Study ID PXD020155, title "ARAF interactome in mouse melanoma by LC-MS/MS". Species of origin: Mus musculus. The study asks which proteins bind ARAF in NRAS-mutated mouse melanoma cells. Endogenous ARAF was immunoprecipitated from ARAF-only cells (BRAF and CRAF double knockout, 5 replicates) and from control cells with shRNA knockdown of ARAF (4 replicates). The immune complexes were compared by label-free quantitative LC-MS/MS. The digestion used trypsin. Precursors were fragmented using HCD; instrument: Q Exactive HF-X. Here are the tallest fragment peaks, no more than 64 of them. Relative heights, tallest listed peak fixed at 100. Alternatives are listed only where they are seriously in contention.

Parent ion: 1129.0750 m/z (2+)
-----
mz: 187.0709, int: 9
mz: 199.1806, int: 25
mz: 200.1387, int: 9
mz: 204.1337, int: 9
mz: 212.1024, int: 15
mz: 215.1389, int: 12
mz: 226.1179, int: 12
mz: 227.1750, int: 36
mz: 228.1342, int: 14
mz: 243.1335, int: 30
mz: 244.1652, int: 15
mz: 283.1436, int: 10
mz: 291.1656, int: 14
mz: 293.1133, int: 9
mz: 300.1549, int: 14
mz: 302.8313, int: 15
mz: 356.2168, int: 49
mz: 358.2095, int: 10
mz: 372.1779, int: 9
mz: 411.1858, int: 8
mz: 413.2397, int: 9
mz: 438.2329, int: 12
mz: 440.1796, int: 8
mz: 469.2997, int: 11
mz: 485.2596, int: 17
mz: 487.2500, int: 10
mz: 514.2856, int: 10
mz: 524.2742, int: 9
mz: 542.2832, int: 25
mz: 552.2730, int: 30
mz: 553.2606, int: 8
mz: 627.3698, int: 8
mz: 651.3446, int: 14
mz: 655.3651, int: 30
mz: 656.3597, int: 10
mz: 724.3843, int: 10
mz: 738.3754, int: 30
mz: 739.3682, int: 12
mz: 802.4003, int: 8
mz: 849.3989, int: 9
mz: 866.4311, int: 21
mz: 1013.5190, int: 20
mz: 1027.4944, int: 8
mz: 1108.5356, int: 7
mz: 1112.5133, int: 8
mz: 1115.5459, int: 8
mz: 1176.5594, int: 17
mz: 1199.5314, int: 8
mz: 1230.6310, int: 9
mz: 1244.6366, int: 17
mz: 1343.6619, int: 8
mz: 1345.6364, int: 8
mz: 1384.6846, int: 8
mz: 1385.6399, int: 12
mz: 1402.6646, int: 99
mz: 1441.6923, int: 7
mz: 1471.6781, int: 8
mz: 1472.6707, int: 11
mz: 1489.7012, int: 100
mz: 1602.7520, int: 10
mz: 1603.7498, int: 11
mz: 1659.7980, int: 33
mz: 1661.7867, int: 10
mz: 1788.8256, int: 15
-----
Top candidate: ILELEGISPEYFQSVNFSGK
Estimated confidence: 0.99
Mods: none
Elemental formula: C104H157N23O33
Bonds covered: 16 of 19
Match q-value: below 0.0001
Protein match: MAP3K12-binding inhibitory protein 1 (Mbip, Q99LQ1)
Residues: 280-299
Species: Mus musculus
Peak labels:
- 187.0709: internal EG
- 199.1806: a2+
- 204.1337: y2+
- 215.1389: internal LE-CO
- 227.1750: b2+
- 243.1335: internal LE
- 291.1656: y3+
- 293.1133: internal EY
- 300.1549: internal LEG
- 356.2168: b3+
- 372.1779: internal ELE
- 413.2397: internal LEGI
- 438.2329: y4+
- 440.1796: internal EYF
- 469.2997: b4+
- 485.2596: internal LELE
- 552.2730: y5+
- 627.3698: a6+
- 651.3446: y6+
- 655.3651: b6+
- 738.3754: y7+
- 849.3989: y8-NH3+
- 866.4311: y8+
- 1176.5594: y10+
- 1244.6366: b11+
- 1385.6399: y12-NH3+
- 1402.6646: y12+
- 1471.6781: y13-H2O+
- 1472.6707: y13-NH3+
- 1489.7012: y13+
- 1659.7980: y15+
- 1788.8256: y16+